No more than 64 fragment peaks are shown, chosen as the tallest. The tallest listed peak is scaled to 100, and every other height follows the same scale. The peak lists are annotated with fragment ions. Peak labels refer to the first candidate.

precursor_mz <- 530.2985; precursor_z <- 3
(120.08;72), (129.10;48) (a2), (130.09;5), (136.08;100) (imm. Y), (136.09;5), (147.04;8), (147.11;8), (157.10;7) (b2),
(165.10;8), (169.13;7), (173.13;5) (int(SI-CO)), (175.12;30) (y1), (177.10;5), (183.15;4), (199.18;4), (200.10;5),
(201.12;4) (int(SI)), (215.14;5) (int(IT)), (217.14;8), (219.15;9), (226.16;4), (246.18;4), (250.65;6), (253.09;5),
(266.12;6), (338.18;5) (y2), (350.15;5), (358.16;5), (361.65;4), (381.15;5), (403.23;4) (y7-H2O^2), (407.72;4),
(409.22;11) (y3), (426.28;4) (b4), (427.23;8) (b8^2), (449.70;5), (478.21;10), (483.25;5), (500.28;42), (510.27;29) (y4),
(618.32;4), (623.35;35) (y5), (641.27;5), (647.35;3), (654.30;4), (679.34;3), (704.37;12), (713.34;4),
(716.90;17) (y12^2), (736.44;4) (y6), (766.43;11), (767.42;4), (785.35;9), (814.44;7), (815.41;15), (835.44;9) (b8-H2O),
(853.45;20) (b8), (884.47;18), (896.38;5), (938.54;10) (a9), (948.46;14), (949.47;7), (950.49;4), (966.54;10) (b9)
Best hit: GVLRPQDSIITAYR
Estimated confidence: 99%
Chemical formula: C70H117N21O21
Monoisotopic mass: 1587.8733 Da
Precursor error: +0.2 ppm
Bond coverage: 8 of 13
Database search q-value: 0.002

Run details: The enzyme used for digestion was trypsin. The measurements were made on Q Exactive HF.